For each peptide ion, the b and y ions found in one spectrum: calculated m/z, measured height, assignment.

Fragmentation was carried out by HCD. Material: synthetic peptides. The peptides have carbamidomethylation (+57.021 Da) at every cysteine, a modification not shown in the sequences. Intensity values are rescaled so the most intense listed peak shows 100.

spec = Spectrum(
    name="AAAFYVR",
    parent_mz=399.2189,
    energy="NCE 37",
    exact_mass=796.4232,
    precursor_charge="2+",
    masses=np.array([143.081,175.119,214.119,274.187,292.663,437.251,584.319,655.356,726.393]),
    heights=np.array([100,75,12,26,2,82,59,65,12]),
    ion=["b2","y1","b3","y2","y4²⁺","y3","y4","y5","y6"]
)

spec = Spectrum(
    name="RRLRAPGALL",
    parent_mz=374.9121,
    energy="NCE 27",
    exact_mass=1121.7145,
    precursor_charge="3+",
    masses=np.array([132.102,157.108,245.186,291.701,327.220,404.257,439.775,470.297,496.317]),
    heights=np.array([29,1,6,2,2,8,100,1,55]),
    ion=["y1","b2²⁺","y2","b4²⁺","b5²⁺","b7²⁺","b8²⁺","y5","b9²⁺"]
)

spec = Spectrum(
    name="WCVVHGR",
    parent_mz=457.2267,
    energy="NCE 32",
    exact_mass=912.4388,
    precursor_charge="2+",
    masses=np.array([175.119,232.140,234.638,284.172,347.117,364.187,369.199,446.186,468.268,567.336,727.367]),
    heights=np.array([12,24,2,5,28,12,40,7,61,100,86]),
    ion=["y1","y2","y4²⁺","y5²⁺","b2","y6²⁺","y3","b3","y4","y5","y6"]
)

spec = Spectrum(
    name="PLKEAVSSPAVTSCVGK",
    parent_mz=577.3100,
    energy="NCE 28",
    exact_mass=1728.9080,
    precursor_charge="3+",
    masses=np.array([147.113,204.134,211.144,303.203,319.697,326.160,339.239,363.213,375.694,406.729,455.256,459.739,463.233,468.282,490.774,503.255,539.319,540.308,550.265,590.832,638.387,651.313,725.419,750.381,760.393,812.451,821.419,918.471,980.541,1005.503,1092.535]),
    heights=np.array([5,6,4,3,3,3,4,1,4,10,7,100,6,3,18,10,4,8,22,3,9,61,8,40,5,31,25,28,14,3,2]),
    ion=["y1","y2","b2","y3","b6²⁺","y6²⁺","b3","b7²⁺","y7²⁺","b8²⁺","b9²⁺","y9²⁺","y4","b4","b10²⁺","y10²⁺","b5","b11²⁺","y5","b12²⁺","b6","y6","b7","y7","y15²⁺","b8","y8","y9","b10","y10","y11"]
)

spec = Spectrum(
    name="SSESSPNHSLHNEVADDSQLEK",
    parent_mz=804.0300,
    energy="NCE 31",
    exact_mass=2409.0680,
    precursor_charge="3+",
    masses=np.array([147.113,175.071,276.155,304.114,389.239,391.146,517.298,582.257,604.330,639.279,692.821,703.800,719.357,753.334,788.853,792.879,826.333,834.384,846.366,861.408,903.880,905.421,913.365,947.396,966.956,1004.490,1010.472,1026.449,1053.988,1118.509,1133.532,1163.508,1247.575,1384.634,1497.718]),
    heights=np.array([33,48,30,30,41,11,7,34,48,41,17,65,32,18,13,6,8,35,10,20,16,100,13,13,74,48,28,16,41,15,22,6,33,17,6]),
    ion=["y1","b2","y2","b3","y3","b4","y4","b11²⁺","y5","b12²⁺","y12²⁺","b13²⁺","y6","b14²⁺","b15²⁺","y14²⁺","b8","y7","b16²⁺","y15²⁺","b17²⁺","y8","b9","b18²⁺","y17²⁺","y9","y18²⁺","b10","y19²⁺","y20²⁺","y10","b11","y11","y12","y13"]
)